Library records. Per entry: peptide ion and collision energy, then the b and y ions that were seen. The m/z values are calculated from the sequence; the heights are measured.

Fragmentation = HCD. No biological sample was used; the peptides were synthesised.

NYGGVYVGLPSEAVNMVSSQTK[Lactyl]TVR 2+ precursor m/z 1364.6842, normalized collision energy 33
175.1190 / 10 "y1" | 274.1874 / 4 "y2" | 278.1135 / 19 "b2" |
335.1350 / 8 "b3" | 375.2350 / 6 "y3" | 392.1565 / 25 "b4" |
491.2249 / 20 "b5" | 575.3511 / 4 "y4" | 654.2882 / 7 "b6" |
676.3988 / 9 "y5" | 753.3566 / 7 "b7" | 804.4574 / 5 "y6" |
810.3781 / 6 "b8" | 891.4894 / 13 "y7" | 923.4622 / 5 "b9" |
978.5214 / 40 "y8" | 1077.5898 / 22 "y9" | 1208.6304 / 15 "y10" |
1322.6732 / 28 "y11" | 1421.7417 / 15 "y12" | 1492.7788 / 20 "y13" |
1621.8214 / 5 "y14" | 1708.8534 / 3 "y15" | 1805.9061 / 100 "y16" |
1918.9902 / 7 "y17" | 1976.0117 / 28 "y18"

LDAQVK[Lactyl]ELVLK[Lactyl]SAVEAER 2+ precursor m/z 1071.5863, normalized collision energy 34
175.1190 / 26 "y1" | 229.1183 / 25 "b2" | 300.1554 / 16 "b3" |
304.1616 / 5 "y2" | 375.1987 / 18 "y3" | 428.2140 / 25 "b4" |
504.2412 / 18 "y4" | 527.2824 / 15 "b5" | 603.3097 / 11 "y5" |
674.3468 / 17 "y6" | 727.3985 / 6 "b6" | 761.3788 / 64 "y7" |
856.4411 / 12 "b7" | 961.4949 / 64 "y8" | 969.5251 / 8 "b8" |
1068.5935 / 5 "b9" | 1074.5790 / 100 "y9" | 1173.6473 / 67 "y10" |
1286.7314 / 60 "y11" | 1415.7740 / 68 "y12" | 1615.8901 / 79 "y13" |
1714.9585 / 24 "y14"

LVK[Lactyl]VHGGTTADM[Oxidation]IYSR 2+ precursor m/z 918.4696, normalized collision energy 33
175.1190 / 65 "y1" | 213.1598 / 6 "b2" | 413.2758 / 100 "b3" |
425.2143 / 9 "y3" | 512.3442 / 16 "b4" | 649.4032 / 12 "b5" |
662.8011 / 28 "y12++" | 685.3338 / 15 "y5" | 812.3934 / 14 "y14++" |
1073.4932 / 7 "y9" | 1130.5146 / 7 "y10" | 1151.6055 / 7 "b11" |
1187.5361 / 35 "y11" | 1324.5950 / 27 "y12" | 1423.6635 / 15 "y13"

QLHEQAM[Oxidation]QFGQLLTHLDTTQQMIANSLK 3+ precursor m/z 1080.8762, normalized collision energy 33
147.1128 / 74 "y1" | 347.2289 / 69 "y3" | 379.2088 / 100 "b3" |
461.2718 / 45 "y4" | 508.2514 / 70 "b4" | 532.3090 / 97 "y5" |
707.3471 / 93 "b6" | 770.8824 / 45 "b13++" | 1267.6407 / 70 "y22++"

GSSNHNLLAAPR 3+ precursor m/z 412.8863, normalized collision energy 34
136.5895 / 1 "y2++" | 145.0608 / 4 "b2" | 175.1190 / 23 "y1" |
272.1717 / 19 "y2" | 343.2088 / 16 "y3" | 414.2459 / 100 "y4" |
446.2616 / 2 "y8++" | 483.1946 / 3 "b5" | 527.3300 / 21 "y5" |
546.7991 / 1 "y10++" | 590.3151 / 1 "y11++" | 597.2375 / 12 "b6" |
640.4141 / 6 "y6" | 710.3217 / 11 "b7" | 754.4570 / 11 "y7" |
891.5159 / 1 "y8"

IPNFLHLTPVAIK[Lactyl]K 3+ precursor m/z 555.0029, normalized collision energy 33
147.1128 / 16 "y1" | 211.1441 / 13 "b2" | 325.1870 / 4 "b3" |
347.2289 / 69 "y2" | 361.7029 / 27 "b6++" | 364.2393 / 46 "y6++" |
414.7631 / 3 "y7++" | 418.2449 / 5 "b7++" | 460.3130 / 24 "y3" |
468.7687 / 4 "b8++" | 472.2554 / 26 "b4" | 531.3501 / 57 "y4" |
539.8346 / 18 "y9++" | 585.3395 / 8 "b5" | 630.4185 / 18 "y5" |
669.9108 / 5 "y11++" | 722.3984 / 36 "b6" | 726.9323 / 16 "y12++" |
727.4713 / 100 "y6" | 775.4587 / 32 "y13++" | 828.5189 / 37 "y7" |
835.4825 / 4 "b7" | 936.5302 / 5 "b8" | 941.6030 / 25 "y8" |
1078.6619 / 24 "y9" | 1191.7460 / 6 "y10" | 1203.6885 / 13 "b11" |
1338.8143 / 3 "y11"

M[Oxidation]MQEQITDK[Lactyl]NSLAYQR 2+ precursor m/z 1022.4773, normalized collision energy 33
175.1190 / 73 "y1" | 279.0832 / 24 "b2" | 303.1775 / 23 "y2" |
407.1417 / 49 "b3" | 466.2408 / 50 "y3" | 536.1843 / 20 "b4" |
537.2780 / 70 "y4" | 650.3621 / 29 "y5" | 851.4370 / 47 "y7" |
1051.5531 / 32 "y8" | 1166.5801 / 40 "y9" | 1267.6277 / 100 "y10" |
1380.7118 / 33 "y11"

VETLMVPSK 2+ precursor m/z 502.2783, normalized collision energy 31
147.1128 / 23 "y1" | 229.1183 / 42 "b2" | 234.1448 / 9 "y2" |
330.1660 / 9 "b3" | 331.1976 / 100 "y3" | 337.6989 / 1 "y6++" |
388.2227 / 2 "y7++" | 430.2660 / 16 "y4" | 561.3065 / 21 "y5" |
574.2905 / 4 "b5" | 674.3906 / 12 "y6" | 775.4382 / 36 "y7" |
904.4808 / 8 "y8"

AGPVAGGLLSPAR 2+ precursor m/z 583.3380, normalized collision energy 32
129.0659 / 17 "b2" | 175.1190 / 82 "y1" | 226.1186 / 29 "b3" |
246.1561 / 1 "y2" | 325.1870 / 32 "b4" | 328.7081 / 2 "y6++" |
343.2088 / 9 "y3" | 396.2242 / 18 "b5" | 430.2408 / 25 "y4" |
453.2456 / 5 "b6" | 510.2671 / 10 "b7" | 519.3087 / 23 "y11++" |
543.3250 / 22 "y5" | 623.3511 / 6 "b8" | 656.4090 / 1 "y6" |
713.4304 / 12 "y7" | 736.4352 / 3 "b9" | 770.4519 / 100 "y8" |
841.4890 / 71 "y9" | 940.5574 / 2 "y10" | 1037.6102 / 1 "y11"

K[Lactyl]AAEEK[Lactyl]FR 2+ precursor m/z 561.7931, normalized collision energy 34
175.1190 / 38 "y1" | 272.1605 / 16 "b2" | 322.1874 / 5 "y2" |
343.1976 / 17 "b3" | 522.3035 / 9 "y3" | 601.2828 / 2 "b5" |
651.3461 / 17 "y4" | 780.3887 / 26 "y5" | 851.4258 / 100 "y6" |
922.4629 / 58 "y7"

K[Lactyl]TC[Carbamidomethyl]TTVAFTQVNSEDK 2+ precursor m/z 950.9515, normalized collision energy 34
147.1128 / 14 "y1" | 262.1397 / 38 "y2" | 302.1711 / 60 "b2" |
478.2144 / 47 "y4" | 592.2573 / 86 "y5" | 691.3257 / 34 "y6" |
819.3843 / 24 "y7" | 920.4319 / 63 "y8" | 1067.5004 / 69 "y9" |
1138.5375 / 100 "y10" | 1237.6060 / 26 "y11" | 1338.6536 / 28 "y12" |
1439.7013 / 25 "y13"

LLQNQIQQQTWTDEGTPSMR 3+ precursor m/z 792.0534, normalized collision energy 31
175.1190 / 14 "y1" | 227.1754 / 15 "b2" | 245.6257 / 6 "y4++" |
306.1594 / 5 "y2" | 355.2340 / 15 "b3" | 393.1915 / 7 "y3" |
469.2769 / 17 "b4" | 490.2442 / 74 "y4" | 591.2919 / 18 "y5" |
597.3355 / 25 "b5" | 648.3134 / 64 "y6" | 710.4196 / 20 "b6" |
777.3560 / 34 "y7" | 838.4781 / 19 "b7" | 892.3829 / 46 "y8" |
966.5367 / 14 "b8" | 993.4306 / 100 "y9" | 1094.5953 / 7 "b9" |
1179.5099 / 18 "y10" | 1195.6429 / 1 "b10" | 1280.5576 / 16 "y11" |
1408.6162 / 2 "y12"